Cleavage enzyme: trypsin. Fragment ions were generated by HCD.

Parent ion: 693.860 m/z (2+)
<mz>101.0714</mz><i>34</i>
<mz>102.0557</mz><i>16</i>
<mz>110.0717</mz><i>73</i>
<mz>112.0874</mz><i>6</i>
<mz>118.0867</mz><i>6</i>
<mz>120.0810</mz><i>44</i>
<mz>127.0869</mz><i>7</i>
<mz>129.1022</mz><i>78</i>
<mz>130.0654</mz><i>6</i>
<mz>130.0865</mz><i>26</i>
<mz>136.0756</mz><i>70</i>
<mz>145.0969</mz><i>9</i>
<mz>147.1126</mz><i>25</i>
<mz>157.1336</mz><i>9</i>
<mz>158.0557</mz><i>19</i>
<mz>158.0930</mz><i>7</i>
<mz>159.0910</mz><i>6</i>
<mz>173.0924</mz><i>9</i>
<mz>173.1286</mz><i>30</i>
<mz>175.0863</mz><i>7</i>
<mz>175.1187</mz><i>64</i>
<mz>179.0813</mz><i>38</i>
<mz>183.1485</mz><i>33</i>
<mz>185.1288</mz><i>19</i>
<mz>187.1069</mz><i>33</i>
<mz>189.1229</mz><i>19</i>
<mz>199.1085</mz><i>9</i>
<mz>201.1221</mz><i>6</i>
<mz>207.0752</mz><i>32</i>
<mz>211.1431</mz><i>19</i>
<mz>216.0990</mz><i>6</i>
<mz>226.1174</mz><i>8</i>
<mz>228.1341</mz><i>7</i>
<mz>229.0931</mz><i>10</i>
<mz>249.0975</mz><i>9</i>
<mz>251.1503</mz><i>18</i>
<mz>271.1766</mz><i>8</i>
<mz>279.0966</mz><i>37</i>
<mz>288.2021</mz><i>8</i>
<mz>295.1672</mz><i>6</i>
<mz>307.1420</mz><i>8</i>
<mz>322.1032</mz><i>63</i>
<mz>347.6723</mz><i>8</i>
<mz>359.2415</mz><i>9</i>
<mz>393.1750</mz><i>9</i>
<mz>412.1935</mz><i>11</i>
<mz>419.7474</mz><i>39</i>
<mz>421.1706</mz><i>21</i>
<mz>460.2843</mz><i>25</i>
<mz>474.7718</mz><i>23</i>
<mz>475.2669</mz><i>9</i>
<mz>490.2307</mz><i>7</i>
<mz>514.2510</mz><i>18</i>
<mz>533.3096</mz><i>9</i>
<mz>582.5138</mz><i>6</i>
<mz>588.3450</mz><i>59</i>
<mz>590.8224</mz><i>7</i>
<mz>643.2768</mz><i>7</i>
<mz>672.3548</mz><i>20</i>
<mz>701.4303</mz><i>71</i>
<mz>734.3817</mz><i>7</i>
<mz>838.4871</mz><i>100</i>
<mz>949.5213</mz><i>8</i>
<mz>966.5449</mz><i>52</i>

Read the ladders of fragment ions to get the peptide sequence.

A precursor at m/z 693.860 with charge 2+ means a neutral mass of 1385.705 Da.

We read the y series from the C-terminus, starting from water plus a proton (19.018):
y1 175.1187: +156.1009 = R
y2 288.2021: +113.0834 = L/I
y3 359.2415: +71.0394 = A
y4 460.2843: +101.0428 = T
y5 588.3450: +128.0607 = Q
y6 701.4303: +113.0853 = L/I
y7 838.4871: +137.0568 = H
y8 966.5449: +128.0578 = Q
Taking the last y ion from MH+ leaves 420.17 = an unresolved gap

b ladder from the N-terminus, baseline proton = 1.007:
b1 207.0752: +206.0679 = Y with the terminal +43.01
b2 322.1032: +115.0280 = D
b3 421.1706: +99.0674 = V

So the match is [Carbamyl]-YDVQHLQTALR, and its mass works out to 1385.705 Da. The ladders do not distinguish L from I.

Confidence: 99%
Explained peaks: 838.4871 [y7], 110.0717 [imm. H], 701.4303 [y6], 136.0756 [imm. Y], 175.1187 [y1], 322.1032 [b2], 588.3450 [y5], 966.5449 [y8], 419.7474 [y7^2], 179.0813 [a1], 101.0714 [imm. Q], 207.0752 [b1], 460.2843 [y4], 474.7718 [y8-18^2], 421.1706 [b3], 185.1288 [internal AL], 251.1503 [internal HL], 359.2415 [y3], 173.0924 [internal TA], 533.3096 [y9^2], 157.1336 [internal AL-28], 393.1750 [a3], 475.2669 [y8-17^2], 145.0969 [internal TA-28], 288.2021 [y2], 949.5213 [y8-17], 271.1766 [y2-17], 590.8224 [y10^2], 228.1341 [internal VQ], 158.0930 [y1-17], 112.0874 [imm. R-17]